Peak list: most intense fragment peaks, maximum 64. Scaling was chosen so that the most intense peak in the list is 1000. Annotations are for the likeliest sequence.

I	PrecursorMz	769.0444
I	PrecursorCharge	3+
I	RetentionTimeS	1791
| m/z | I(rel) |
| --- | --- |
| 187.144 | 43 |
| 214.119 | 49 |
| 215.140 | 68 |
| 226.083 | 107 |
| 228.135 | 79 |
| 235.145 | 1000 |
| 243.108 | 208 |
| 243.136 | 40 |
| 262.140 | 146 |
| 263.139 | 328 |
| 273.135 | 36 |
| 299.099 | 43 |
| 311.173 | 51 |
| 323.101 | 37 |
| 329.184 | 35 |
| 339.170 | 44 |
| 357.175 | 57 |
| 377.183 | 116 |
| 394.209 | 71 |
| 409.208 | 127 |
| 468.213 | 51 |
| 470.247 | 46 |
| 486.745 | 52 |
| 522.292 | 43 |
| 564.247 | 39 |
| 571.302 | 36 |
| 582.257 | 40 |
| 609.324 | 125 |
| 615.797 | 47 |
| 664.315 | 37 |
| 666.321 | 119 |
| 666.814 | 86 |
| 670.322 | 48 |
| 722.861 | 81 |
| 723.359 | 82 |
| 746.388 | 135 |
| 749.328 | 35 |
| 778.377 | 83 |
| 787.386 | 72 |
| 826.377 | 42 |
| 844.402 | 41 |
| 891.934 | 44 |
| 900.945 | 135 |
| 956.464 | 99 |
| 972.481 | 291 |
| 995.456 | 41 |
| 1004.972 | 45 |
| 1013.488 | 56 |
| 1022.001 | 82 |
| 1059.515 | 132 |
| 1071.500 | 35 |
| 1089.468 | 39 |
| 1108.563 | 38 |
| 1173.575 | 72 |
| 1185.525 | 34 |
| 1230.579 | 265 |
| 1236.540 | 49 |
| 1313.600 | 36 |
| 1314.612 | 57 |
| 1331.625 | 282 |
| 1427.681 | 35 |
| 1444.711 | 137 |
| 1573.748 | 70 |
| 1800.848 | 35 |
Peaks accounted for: 262.140: y2 +DK, 409.208: y3 +F, 522.292: y4 +L, 609.324: y5 +S, 746.388: y6 +H, 972.481: y8 +PE, 486.745: y8^2+, 1059.515: y9 +S, 1173.575: y10 +N, 1230.579: y11 +G, 615.797: y11^2+, 1331.625: y12 +T, 666.321: y12^2+, 1444.711: y13 +L, 722.861: y13^2+, 1573.748: y14 +E, 787.386: y14^2+, 900.945: y17^2+ +GGL, 1022.001: y19^2+ +NQ, 263.139: b2 +YV, 377.183: b3 +N, 1313.600: y12-18, 1314.612: y12-17, 1427.681: y13-17, 778.377: y14-18^2+, 891.934: y17-18^2+, 956.464: y18-17^2+, 1013.488: b19-18^2+, 1071.500: b20-17^2+, 235.145: a2, 187.144: internal-LT-28, 214.119: internal-VN, 215.140: internal-LT, 228.135: internal-GGL, 243.108: internal-NQ, 243.136: internal-LE, 357.175: internal-GGLE, 723.359: y13^2+ 13C
Suggested sequence: YVNQGGLELTGNSPEHSLFDK - 99%
Mods: none
Formula: C101H153N27O35
Precursor error: +4.0 ppm
Backbone bonds with an ion: 15 of 20
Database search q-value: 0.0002
Measured neutral mass: 2304.111 Da
Order not fixed by the main ion series: Y1-V2, G5-L7, P14-E15, D20-K21

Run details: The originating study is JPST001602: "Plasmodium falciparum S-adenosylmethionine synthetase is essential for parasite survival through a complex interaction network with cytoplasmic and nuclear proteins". Proteins were cut into peptides with trypsin. How were the ions fragmented? By HCD.